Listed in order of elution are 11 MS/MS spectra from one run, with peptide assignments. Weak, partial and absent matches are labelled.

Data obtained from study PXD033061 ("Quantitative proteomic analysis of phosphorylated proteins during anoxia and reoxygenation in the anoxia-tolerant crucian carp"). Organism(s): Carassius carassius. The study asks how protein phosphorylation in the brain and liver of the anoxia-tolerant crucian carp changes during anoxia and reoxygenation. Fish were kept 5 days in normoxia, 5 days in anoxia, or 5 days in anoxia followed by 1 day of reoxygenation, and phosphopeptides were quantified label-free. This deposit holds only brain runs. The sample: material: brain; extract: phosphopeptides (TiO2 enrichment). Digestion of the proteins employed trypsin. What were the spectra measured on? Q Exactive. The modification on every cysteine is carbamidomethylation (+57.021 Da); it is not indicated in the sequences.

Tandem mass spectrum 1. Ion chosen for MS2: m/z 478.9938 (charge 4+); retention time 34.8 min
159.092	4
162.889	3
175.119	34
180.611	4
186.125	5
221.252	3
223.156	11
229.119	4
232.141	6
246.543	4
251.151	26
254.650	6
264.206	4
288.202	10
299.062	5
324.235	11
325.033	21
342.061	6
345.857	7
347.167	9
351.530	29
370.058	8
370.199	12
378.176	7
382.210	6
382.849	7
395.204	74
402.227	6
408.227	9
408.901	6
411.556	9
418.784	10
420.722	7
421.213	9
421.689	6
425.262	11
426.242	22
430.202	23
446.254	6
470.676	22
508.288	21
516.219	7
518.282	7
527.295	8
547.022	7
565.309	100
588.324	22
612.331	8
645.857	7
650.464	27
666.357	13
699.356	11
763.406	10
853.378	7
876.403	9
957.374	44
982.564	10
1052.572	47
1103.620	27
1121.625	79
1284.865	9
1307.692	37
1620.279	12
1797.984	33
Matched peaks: y_1+ +R at 175.119, y_3+ +GY at 395.204, y_4+ +L at 508.288, y_4++ at 254.650, y_5+ +G at 565.309, y_6+ +T at 666.357, y_7+ +P at 763.406, y_7++ at 382.210, b_2+ +HL at 251.151, b_6+ at 853.378, y_3-NH3+ at 378.176, b_3-H2O+ at 370.199, b_9-H3PO4+ at 1052.572, b_12-H3PO4+ at 1307.692, a_2+ at 223.156
Suggested sequence: HLHT[+79.9663]QRPLSPTGLGYR (0.50); alternatively HLHTQRPLS[+79.9663]PTGLGYR (0.50)
Too few site-determining ions to place the modification firmly.
Source protein: RNA-binding protein 15 (LOC113093919, A0A6P6P2Z0); Precursor neutral mass: 1911.946 Da

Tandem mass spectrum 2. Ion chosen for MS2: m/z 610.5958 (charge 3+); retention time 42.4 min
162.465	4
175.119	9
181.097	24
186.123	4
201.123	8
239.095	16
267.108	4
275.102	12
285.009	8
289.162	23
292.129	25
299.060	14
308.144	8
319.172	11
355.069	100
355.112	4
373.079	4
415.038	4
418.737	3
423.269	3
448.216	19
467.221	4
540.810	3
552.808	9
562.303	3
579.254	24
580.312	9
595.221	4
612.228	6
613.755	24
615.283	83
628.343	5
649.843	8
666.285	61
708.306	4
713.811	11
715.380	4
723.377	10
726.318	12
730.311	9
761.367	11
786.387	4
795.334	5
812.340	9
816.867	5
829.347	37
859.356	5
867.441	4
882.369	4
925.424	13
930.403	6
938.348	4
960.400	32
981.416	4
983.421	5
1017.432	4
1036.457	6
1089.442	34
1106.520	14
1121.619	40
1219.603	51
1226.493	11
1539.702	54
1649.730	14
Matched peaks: y_1+ +R at 175.119, y_3+ +GS at 319.172, y_4+ +E at 448.216, y_5+ +M at 579.254, y_6+ +S at 666.285, y_7+ +Y at 829.347, y_8+ +T at 930.403, y_9+ +S at 1017.432, b_6+ at 726.318, b_5-H2O+ at 595.221, b_6-H3PO4+ at 628.343, b_6-H2O+ at 708.306, b_7-H3PO4+ at 715.380, b_7-H2O+ at 795.334, b_8-H2O+ at 882.369, b_9-H2O+ at 983.421
Suggested sequence: S[+79.9663]RTTSLSSTYSMEGSR (0.35); alternatively SRT[+79.9663]TSLSSTYSMEGSR (0.30); alternatively SRTT[+79.9663]SLSSTYSMEGSR (0.25); alternatively SRTTS[+79.9663]LSSTYSMEGSR (0.10)
Too few site-determining ions to place the modification firmly.
Precursor neutral mass: 1828.766 Da
Further peaks fit a co-eluting peptide: YQLSIHETEDPNDNR (3+, m/z 610.95): y_2+ at 289.162, b_2+ at 292.129, y_5+ at 615.283, y_6+ at 730.311, y_7+ at 859.356, y_8+ at 960.400, y_9+ at 1089.442, y_13+ at 1539.702

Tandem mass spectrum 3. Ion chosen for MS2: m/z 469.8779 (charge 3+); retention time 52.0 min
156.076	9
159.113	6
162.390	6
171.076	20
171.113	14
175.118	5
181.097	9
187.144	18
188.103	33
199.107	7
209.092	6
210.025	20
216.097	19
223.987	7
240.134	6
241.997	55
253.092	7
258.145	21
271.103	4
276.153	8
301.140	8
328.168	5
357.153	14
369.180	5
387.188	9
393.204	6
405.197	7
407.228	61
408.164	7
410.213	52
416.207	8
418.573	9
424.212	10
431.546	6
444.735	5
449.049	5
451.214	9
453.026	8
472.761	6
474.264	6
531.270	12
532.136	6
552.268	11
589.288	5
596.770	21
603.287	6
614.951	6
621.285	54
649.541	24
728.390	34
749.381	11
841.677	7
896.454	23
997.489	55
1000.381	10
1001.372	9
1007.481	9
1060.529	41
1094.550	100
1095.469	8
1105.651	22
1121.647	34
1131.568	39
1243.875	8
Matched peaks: y_2+ +EK at 276.153, y_3+ +E at 405.197, y_4+ +F at 552.268, y_8+ at 1095.469, y_9++ +P at 596.770, b_2+ +NT at 216.097, y_2-H2O+ at 258.145, y_3-H2O+ at 387.188, y_5-H3PO4+ at 621.285, y_6-H3PO4+ at 749.381, y_7-H3PO4+ at 896.454, y_8-H3PO4+ at 997.489, y_9-H3PO4+ at 1094.550, a_2+ at 188.103
Suggested sequence: NTPTFKS[+79.9663]FEEK (0.98)
Molecular formula: C60H91N14O23P; Error: -0.0 ppm; Precursor neutral mass: 1406.612 Da

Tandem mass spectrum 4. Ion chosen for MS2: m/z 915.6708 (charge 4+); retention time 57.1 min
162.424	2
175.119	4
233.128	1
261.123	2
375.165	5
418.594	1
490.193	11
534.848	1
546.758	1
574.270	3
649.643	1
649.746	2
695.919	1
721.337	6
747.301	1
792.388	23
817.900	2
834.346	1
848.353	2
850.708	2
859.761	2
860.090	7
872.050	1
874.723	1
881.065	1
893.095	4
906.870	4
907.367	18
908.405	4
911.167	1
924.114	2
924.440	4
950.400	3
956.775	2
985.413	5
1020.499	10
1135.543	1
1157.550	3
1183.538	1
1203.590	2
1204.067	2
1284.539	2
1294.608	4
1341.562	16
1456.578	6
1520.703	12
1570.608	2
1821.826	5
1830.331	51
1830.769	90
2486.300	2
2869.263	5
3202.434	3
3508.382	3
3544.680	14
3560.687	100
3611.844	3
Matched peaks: y_1+ +R at 175.119, y_6+ at 792.388, y_8+ +ID at 1020.499, y_9+ +H at 1157.550, y_10+ +H at 1294.608, y_12+ +PE at 1520.703, y_14++ +QS[+79.9663] at 908.405, y_21+++ at 860.090, b_7+ at 747.301, b_8+ +T at 848.353, b_9+ +H at 985.413, b_15++ at 817.900, b_21++ at 1183.538, b_25+++ at 956.775, y_19-NH3++ at 1204.067, prec-H2O++++ at 911.167, prec++ at 1830.331
Suggested sequence: GSYSSQHTHPGPELRPLQS[+79.9663]PEHHIDPIYEDR (0.90)
Molecular formula: C156H232N47O54P; Error: -1.3 ppm; Source protein: Catenin delta-2 isoform X1 (ctnnd2a, A0A6P6J7J8); Precursor neutral mass: 3658.654 Da

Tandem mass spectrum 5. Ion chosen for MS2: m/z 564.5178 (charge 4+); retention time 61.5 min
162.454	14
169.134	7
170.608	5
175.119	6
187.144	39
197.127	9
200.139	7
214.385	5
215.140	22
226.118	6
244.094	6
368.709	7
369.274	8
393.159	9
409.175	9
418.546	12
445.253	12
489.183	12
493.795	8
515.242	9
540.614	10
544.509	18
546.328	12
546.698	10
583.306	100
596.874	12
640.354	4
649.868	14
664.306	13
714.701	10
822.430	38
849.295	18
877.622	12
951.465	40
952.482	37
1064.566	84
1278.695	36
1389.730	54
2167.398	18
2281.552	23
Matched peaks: y_5+ at 546.328, y_7+ +EF at 822.430, y_8+ +E at 951.465, y_9+ +L at 1064.566, y_10++ +T at 583.306, y_11+ +I at 1278.695, b_7+ at 849.295, b_8++ +Q at 489.183, y_2-H2O+ at 200.139, y_12-NH3+ at 1389.730, int. IT-CO at 187.144, int. IT-H2O at 197.127, int. IT at 215.140, int. DQ at 244.094
Suggested sequence: M[+15.9949]DKNNDDQITLEEFKEAAK (0.90)
Molecular formula: C94H151N25O37S; Error: -0.1 ppm; Source protein: Visinin-like protein 1 (vsnl1a, A0A6P6RMG0); Precursor neutral mass: 2254.042 Da

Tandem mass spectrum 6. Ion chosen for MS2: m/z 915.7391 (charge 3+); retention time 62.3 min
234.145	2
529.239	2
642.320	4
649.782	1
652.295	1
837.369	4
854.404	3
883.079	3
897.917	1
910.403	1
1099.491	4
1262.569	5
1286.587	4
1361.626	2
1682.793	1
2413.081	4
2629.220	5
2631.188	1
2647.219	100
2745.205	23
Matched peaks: y_2+ +SK at 234.145, b_5+ at 529.239, b_6+ +I at 642.320, b_8+ +PD at 854.404, b_11+ +TSG at 1099.491, b_12+ +Y at 1262.569, b_13+ +V at 1361.626, b_16+ +SAY at 1682.793, y_6-H3PO4+ at 652.295, y_12-H3PO4+ at 1286.587, b_8-NH3+ at 837.369, prec-H3PO4+++ at 883.079, prec+ at 2745.205
Suggested sequence: AGREDIPDTSGYVSAYKGQGS[+79.9663]YESK (0.85); alternatively AGREDIPDTSGYVSAYKGQGSYES[+79.9663]K (0.05)
Too few site-determining ions to place the modification firmly.
Molecular formula: C114H174N31O46P; Error: -0.4 ppm; Source protein: Tubulin polymerization-promoting protein family member 3-like (LOC113076656, A0A6P6NAC6); Precursor neutral mass: 2744.195 Da

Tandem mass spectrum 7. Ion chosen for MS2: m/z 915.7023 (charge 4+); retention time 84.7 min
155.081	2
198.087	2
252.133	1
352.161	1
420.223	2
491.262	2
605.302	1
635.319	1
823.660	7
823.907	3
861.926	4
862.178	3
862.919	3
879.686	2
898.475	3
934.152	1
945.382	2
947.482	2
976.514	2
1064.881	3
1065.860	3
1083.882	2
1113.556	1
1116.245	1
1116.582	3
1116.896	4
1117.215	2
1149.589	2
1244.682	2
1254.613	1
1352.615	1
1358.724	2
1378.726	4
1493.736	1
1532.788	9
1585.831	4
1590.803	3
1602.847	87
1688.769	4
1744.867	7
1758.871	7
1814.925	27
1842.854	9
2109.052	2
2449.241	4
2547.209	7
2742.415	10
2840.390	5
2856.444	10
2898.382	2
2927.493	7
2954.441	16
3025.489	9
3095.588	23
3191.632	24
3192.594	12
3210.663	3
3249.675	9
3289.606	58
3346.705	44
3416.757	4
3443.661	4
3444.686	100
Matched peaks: y_11+ at 1244.682, y_13+ +GG at 1358.724, y_15+ +PF at 1602.847, y_17+ +PD at 1814.925, y_24+ at 2547.209, y_27+ +PPV at 2840.390, y_29+ +GG at 2954.441, y_30+ +A at 3025.489, y_35+ at 3444.686, y_35++++ at 861.926, y_36++++ +A at 879.686, b_8+ at 635.319, b_14+ at 1113.556, y_15-NH3+ at 1585.831, y_21-H3PO4+ at 2109.052, y_24-H3PO4+ at 2449.241, y_27-H3PO4+ at 2742.415, y_29-H3PO4+ at 2856.444, y_30-H3PO4+ at 2927.493, y_32-H3PO4+ at 3095.588, y_34-H3PO4+ at 3249.675, y_35-H3PO4+ at 3346.705, b_3-H2O+ at 198.087, b_5-H2O+ at 352.161, b_18-H2O+ at 1532.788, b_19-NH3+ at 1590.803, int. PG at 155.081, int. PGP at 252.133, int. PPPQ at 420.223, int. PGPPAA at 491.262, y_35++++ iso1 at 862.178
Suggested sequence: GSAPGPPAAGGPPVPSRPGAS[+79.9663]PDPFGGPPPQVPSRPNR (0.75); alternatively GSAPGPPAAGGPPVPS[+79.9663]RPGASPDPFGGPPPQVPSRPNR (0.15)
Too few site-determining ions to place the modification firmly.
Precursor neutral mass: 3658.780 Da

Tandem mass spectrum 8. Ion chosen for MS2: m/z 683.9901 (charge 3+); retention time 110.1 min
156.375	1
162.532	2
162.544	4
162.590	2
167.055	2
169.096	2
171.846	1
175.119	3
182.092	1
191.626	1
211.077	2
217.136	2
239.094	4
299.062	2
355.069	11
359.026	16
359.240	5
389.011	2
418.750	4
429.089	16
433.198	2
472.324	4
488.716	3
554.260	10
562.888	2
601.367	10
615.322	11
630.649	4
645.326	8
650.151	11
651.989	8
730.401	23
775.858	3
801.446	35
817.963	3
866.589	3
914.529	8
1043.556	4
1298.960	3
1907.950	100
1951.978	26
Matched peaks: y_1+ +R at 175.119, y_3+ +LA at 359.240, y_4+ +L at 472.324, y_5+ +E at 601.367, y_7+ +AE at 801.446, y_8+ +I at 914.529
Suggested sequence: TSM[+15.9949]DGKY[+79.9663]KEIAEELLAR (0.40); alternatively T[+79.9663]SM[+15.9949]DGKYKEIAEELLAR (0.30); alternatively TS[+79.9663]M[+15.9949]DGKYKEIAEELLAR (0.30)
Too few site-determining ions to place the modification firmly.
Precursor neutral mass: 2048.948 Da

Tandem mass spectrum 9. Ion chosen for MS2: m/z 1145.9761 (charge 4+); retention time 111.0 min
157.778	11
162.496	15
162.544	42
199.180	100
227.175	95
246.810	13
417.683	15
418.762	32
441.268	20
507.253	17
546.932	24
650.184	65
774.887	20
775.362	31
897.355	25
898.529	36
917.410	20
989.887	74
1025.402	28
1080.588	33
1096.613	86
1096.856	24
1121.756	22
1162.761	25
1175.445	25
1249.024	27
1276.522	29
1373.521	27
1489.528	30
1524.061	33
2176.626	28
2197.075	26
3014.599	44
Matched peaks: y_6+ at 775.362, y_10+ at 1276.522, y_16++ at 989.887, y_17++ +A at 1025.402, b_2+ +LI at 227.175, b_8+ at 898.529, b_10+ +PT at 1096.613, y_23-H3PO4++ at 1373.521, a_2+ at 199.180, int. ILDV at 441.268
Suggested sequence: LILDVEKSPTPLMANDS[+79.9663]TETS[+79.9663]EAGEEEEEQEEDNDNKER (0.10); alternatively LILDVEKSPTPLMANDS[+79.9663]T[+79.9663]ETSEAGEEEEEQEEDNDNKER (0.10); alternatively LILDVEKSPTPLMANDS[+79.9663]TET[+79.9663]SEAGEEEEEQEEDNDNKER (0.10); alternatively LILDVEKSPTPLMANDST[+79.9663]ETS[+79.9663]EAGEEEEEQEEDNDNKER (0.10)
Too few site-determining ions to place the modification firmly.
Precursor neutral mass: 4579.875 Da

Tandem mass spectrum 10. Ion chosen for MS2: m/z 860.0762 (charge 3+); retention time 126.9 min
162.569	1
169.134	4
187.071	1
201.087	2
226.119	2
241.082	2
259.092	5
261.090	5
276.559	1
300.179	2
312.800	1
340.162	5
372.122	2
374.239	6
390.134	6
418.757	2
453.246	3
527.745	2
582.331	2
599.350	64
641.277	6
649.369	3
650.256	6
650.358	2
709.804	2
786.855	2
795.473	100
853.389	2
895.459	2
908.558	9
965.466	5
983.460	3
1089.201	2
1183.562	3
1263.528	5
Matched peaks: y_3+ +NIK at 374.239, y_5+ +PQ at 599.350, y_5++ at 300.179, y_7+ +PV at 795.473, y_8+ +L at 908.558, b_2+ +EG at 187.071, b_12++ at 641.277, y_5-NH3+ at 582.331, b_12-H3PO4+ at 1183.562, b_12-H2O+ at 1263.528, b_15-H3PO4++ at 786.855, int. AE at 201.087, int. PQ at 226.119, int. EE-H2O at 241.082, int. EE at 259.092, int. EM at 261.090, int. PQN at 340.162, int. EME-H2O at 372.122, int. EME at 390.134, int. PQNI at 453.246, int. PVPQNI at 649.369
Suggested sequence: EGNKS[+79.9663]LDSGIAEMEELPVPQNIK (0.50); alternatively EGNKSLDS[+79.9663]GIAEMEELPVPQNIK (0.35)
Too few site-determining ions to place the modification firmly.
Source protein: Phytanoyl-CoA hydroxylase-interacting protein-like isoform X1 (LOC113111938, A0A6P6QIE9); Precursor neutral mass: 2577.207 Da

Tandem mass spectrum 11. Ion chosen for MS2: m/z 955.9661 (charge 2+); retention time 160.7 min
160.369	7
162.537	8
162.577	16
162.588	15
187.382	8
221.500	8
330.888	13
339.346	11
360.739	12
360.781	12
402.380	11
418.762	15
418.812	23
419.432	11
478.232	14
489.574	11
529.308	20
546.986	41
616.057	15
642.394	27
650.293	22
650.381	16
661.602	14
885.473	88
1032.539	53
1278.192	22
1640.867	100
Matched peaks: y_5+ at 529.308, y_6+ +L at 642.394, y_9+ +GAD at 885.473, y_10+ +F at 1032.539, y_16-H3PO4+ at 1640.867
Suggested sequence: ATT[+79.9663]PSLDLFGADLPAVSR (0.50); alternatively ATTPS[+79.9663]LDLFGADLPAVSR (0.35); alternatively AT[+79.9663]TPSLDLFGADLPAVSR (0.05)
Too few site-determining ions to place the modification firmly.
Precursor neutral mass: 1909.918 Da